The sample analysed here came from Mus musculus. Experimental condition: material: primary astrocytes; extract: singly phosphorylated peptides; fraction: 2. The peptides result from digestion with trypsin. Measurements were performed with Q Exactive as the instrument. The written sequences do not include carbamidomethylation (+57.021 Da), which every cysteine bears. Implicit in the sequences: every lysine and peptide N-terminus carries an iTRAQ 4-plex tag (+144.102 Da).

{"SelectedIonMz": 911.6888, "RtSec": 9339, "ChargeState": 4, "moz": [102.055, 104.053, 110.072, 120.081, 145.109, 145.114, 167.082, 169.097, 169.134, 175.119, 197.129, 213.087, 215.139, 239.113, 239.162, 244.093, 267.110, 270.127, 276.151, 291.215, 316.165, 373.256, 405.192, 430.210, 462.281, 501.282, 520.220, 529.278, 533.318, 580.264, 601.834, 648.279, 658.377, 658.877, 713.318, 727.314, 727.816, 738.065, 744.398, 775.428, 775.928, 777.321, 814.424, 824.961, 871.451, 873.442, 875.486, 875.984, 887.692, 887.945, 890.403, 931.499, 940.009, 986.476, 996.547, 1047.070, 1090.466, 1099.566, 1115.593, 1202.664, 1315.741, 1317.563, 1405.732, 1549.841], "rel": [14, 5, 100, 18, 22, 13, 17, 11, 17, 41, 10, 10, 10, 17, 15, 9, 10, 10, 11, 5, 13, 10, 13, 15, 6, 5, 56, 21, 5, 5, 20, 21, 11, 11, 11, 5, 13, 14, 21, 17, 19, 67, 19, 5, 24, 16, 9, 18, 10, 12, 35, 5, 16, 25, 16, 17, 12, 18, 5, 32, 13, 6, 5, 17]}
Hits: {"MEDQELMS[Phospho]PEHTLETVSFLGKENQEVVR": "99%"}
Formula: C147[13C]6H248N39[15N]2O55PS2
Monoisotopic mass: 3642.7191 Da
Mass error: +1.9 ppm
Share of listed intensity explained: 70%
Bonds covered: 19 of 27
Protein: Nestin (Nes, Q6P5H2)
Protein positions: 616-643
Order taken from the database: M7-E10, S17-F18, G20-K21, N23-E25
Peak identities:
110.072	H immonium
777.321	b5
520.220	b3
175.119	y1
890.403	b6
1202.664	y9
145.109	tag ion
648.279	b4
744.398	y6
601.834	y9++
775.928	y12++ isotope
120.081	F immonium
875.984	y14++ isotope
1047.070	y17++
1549.841	y12
775.428	y12++
239.113	internal-HT
940.009	y15++
996.547	y16++
873.442	y7
102.055	E immonium
405.192	b2
1315.741	y10
1090.466	b8-H3PO4
658.877	y10++ isotope
658.377	y10++
276.151	b1
373.256	y3
215.139	internal-TL
197.129	internal-TL-H2O
267.110	internal-EH
244.093	internal-DQ
875.486	y14++
1115.593	y18++
931.499	y15-NH3++
104.053	M immonium
824.961	y13++
727.314	b11-H3PO4++